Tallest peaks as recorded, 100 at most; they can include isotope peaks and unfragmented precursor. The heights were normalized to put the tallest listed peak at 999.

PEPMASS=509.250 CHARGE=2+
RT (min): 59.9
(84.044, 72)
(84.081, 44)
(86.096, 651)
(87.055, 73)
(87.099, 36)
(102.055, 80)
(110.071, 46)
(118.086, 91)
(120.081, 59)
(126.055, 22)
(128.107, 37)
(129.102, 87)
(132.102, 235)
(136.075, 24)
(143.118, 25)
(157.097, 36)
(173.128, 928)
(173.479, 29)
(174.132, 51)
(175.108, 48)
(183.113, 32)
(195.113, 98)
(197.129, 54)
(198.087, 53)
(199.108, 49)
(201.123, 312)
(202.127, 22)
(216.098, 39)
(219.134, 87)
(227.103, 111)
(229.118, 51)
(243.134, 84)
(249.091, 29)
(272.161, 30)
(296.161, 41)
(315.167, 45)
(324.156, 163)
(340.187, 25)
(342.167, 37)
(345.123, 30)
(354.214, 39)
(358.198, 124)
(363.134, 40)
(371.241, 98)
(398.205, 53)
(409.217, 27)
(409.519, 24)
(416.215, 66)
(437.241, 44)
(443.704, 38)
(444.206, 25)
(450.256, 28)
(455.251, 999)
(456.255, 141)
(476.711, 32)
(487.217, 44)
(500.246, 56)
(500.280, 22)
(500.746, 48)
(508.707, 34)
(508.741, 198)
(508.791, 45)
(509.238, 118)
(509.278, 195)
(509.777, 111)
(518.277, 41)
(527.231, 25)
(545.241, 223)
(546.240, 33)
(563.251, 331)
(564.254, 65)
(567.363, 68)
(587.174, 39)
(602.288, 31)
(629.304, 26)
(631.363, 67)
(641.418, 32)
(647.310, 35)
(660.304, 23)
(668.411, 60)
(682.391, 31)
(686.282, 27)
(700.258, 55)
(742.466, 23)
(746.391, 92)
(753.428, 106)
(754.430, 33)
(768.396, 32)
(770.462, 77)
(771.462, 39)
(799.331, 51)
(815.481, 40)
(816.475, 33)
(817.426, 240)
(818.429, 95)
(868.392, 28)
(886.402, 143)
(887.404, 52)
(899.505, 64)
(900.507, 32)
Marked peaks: 132.102 -> y1; 358.198 -> y3; 455.251 -> y4; 602.288 -> y5; 201.123 -> b2; 315.167 -> b3; 416.215 -> b4; 563.251 -> b5; 660.304 -> b6; 886.402 -> b8; 243.134 -> y2-H2O; 340.187 -> y3-H2O; 437.241 -> y4-H2O; 183.113 -> b2-H2O; 398.205 -> b4-H2O; 545.241 -> b5-H2O; 868.392 -> b8-H2O; 173.128 -> a2; 500.246 -> p-H2O++; 195.113 -> internal-PP; 198.087 -> internal-NT-H2O; 199.108 -> internal-PE-CO; 216.098 -> internal-NT; 227.103 -> internal-PE; 249.091 -> internal-TM[Oxidation]; 324.156 -> internal-PPE; 345.123 -> internal-NTM[Oxidation]-H2O; 363.134 -> internal-NTM[Oxidation]; 84.044 -> immonium E-H2O; 86.096 -> immonium L/I; 87.055 -> immonium N; 102.055 -> immonium E; 87.099 -> immonium L/I iso1; 174.132 -> a2 iso1; 202.127 -> b2 iso1; 456.255 -> y4 iso1; 500.746 -> p-H2O++ iso1; 546.240 -> b5-H2O iso1; 564.254 -> b5 iso1; 887.404 -> b8 iso1
Proposed sequence: SINTM[Oxidation]PPEI [0.99]
PTMs: oxidation on M5
Calculated mass: 1016.4848 Da
Bonds covered: 6 of 8
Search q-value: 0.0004
From protein: KAT8 regulatory NSL complex subunit 1 (KANSL1, Q7Z3B3)
Precursor neutral mass: 1016.485 Da
Stretches of unproven order: S1-I2, P7-E8
Apparently also in the isolation window: SLADLM[Oxidation]PRV (2+), giving 118.086 -> y1; 272.161 -> b3; 371.241 -> y3; 518.277 -> y4; 631.363 -> y5; 647.310 -> b6; 746.391 -> y6; 817.426 -> y7

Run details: The origin of the sample is Homo sapiens. Recorded for this sample: run type: fraction series; strain: SK-N-MC expressing HLA-A*02:01; material: cells; health: Ewing sarcoma; treatment: interferon gamma; dose: 100 IU/mL; time: 24 h; extract: HLA class I peptides (bb7.2 immunoprecipitation); fraction: 8. Digestion: none; peptides measured without protease treatment. Fragment spectra were generated by HCD and measured on Orbitrap Fusion.